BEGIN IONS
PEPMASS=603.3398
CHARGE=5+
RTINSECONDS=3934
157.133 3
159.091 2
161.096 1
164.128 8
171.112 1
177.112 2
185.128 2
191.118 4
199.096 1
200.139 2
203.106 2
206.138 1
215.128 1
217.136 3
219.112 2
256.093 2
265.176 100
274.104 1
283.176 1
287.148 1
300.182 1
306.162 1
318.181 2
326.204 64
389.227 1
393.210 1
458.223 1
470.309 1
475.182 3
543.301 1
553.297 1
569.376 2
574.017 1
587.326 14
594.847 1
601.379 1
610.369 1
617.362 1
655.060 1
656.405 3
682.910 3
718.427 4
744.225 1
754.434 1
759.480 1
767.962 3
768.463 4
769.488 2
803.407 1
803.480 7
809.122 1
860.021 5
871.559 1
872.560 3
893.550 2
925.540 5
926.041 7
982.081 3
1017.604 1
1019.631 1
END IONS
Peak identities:
* 256.093 = b3-18
* 274.104 = b3
* 458.223 = b5
* 553.297 = b6-18
* 601.379 = y10^2+
* 617.362 = y16^3+
* 655.060 = y17^3+
* 682.910 = y11^2+
* 718.427 = y6
* 767.962 = y13^2+
* 768.463 = y13^2+ 13C
* 803.480 = y14^2+
* 860.021 = y15^2+
* 925.540 = y16^2+
* 926.041 = y16^2+ 13C
* 982.081 = y17^2+
* 1017.604 = y18^2+
Shortlist:
1. GSELAIYGTSAIMLAVAYAKRKPAYLVR (90%)
PTMs: none
Monoisotopic mass: 3011.6630 Da
Intensity explained: 17%
Bond coverage: 11 of 27
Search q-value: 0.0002
Protein's organism: Drosophila melanogaster
Neutral mass: 3011.663 Da
Stretches of unproven order: G1-E3, L4-A5, I6-S10, V16-A17, A19-K22, P23-R28

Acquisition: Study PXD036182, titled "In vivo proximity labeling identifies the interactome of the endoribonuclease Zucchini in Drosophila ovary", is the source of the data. Species of origin: Drosophila melanogaster. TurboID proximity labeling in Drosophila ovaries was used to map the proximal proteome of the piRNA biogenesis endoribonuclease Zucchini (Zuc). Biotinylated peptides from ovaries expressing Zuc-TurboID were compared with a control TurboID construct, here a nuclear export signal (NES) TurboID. The sample: material: ovary; extract: streptavidin-enriched biotinylated peptides. Digest: trypsin. The spectra come from Orbitrap Eclipse, and fragmentation was by HCD.